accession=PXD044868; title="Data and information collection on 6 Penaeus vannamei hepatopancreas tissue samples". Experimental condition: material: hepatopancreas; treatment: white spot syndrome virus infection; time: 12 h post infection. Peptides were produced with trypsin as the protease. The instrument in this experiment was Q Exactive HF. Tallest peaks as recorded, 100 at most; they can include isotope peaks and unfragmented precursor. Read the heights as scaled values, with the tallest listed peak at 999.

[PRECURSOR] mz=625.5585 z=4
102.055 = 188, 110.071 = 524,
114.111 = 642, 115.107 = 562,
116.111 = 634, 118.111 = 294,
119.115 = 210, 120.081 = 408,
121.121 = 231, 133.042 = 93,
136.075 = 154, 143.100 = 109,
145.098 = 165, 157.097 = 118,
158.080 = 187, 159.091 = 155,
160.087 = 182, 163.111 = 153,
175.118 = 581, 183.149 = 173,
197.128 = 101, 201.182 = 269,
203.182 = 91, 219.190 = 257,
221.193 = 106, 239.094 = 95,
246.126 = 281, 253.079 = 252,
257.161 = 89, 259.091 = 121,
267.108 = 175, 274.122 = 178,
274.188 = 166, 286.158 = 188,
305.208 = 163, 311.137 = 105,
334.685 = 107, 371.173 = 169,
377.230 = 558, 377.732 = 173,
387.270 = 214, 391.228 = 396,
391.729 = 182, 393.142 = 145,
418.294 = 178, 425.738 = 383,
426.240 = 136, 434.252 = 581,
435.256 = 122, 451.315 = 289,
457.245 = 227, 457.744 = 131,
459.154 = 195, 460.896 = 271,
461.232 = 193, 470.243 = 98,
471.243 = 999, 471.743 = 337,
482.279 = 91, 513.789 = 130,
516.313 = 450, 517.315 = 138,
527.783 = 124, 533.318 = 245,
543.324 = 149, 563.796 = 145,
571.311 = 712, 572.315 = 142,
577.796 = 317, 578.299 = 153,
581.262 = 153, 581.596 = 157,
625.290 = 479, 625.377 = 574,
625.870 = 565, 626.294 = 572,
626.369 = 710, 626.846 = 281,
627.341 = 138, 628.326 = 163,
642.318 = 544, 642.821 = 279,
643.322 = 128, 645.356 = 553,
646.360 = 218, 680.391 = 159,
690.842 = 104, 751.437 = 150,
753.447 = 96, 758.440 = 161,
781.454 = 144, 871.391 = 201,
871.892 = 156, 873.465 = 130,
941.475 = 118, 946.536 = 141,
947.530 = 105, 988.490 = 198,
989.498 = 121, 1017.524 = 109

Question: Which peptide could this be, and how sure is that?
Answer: (itraq8)-EVFAHEHEPMDDLEEIVR
Confidence: secure

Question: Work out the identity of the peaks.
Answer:
  175.118 y1
  274.188 y2
  387.270 y3
  516.313 y4
  645.356 y5
  758.440 y6
  873.465 y7
  988.490 y8
  434.252 b1
  533.318 b2
  680.391 b3
  1017.524 b6
  577.796 b7++
  642.318 b8++
  690.842 b9++
  460.896 b9+++
  871.391 b12++
  581.262 b12+++
  257.161 y2-NH3
  628.326 y5-NH3
  459.154 internal-PMDD
  471.243 internal-EEIV
  102.055 imm(E)
  110.071 imm(H)
  114.111 tag reporter
  115.107 tag reporter
  116.111 tag reporter
  118.111 tag reporter
  119.115 tag reporter
  121.121 tag reporter
  435.256 b1 M+1
  461.232 b9+++ M+1
  517.315 y4 M+1
  578.299 b7++ M+1
  581.596 b12+++ M+1
  642.821 b8++ M+1
  643.322 b8++ M+2
  646.360 y5 M+1
  871.892 b12++ M+1
  989.498 y8 M+1

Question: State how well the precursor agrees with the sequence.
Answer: Theoretical m/z = 625.5586, thus error = -0.2 ppm.

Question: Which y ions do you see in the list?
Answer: y1, y2, y3, y4, y5, y6, y7 and y8.

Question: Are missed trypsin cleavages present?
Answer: There are none.

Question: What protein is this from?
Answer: Malic enzyme (C7M84_009761, A0A423T5V2), residues 409 to 426.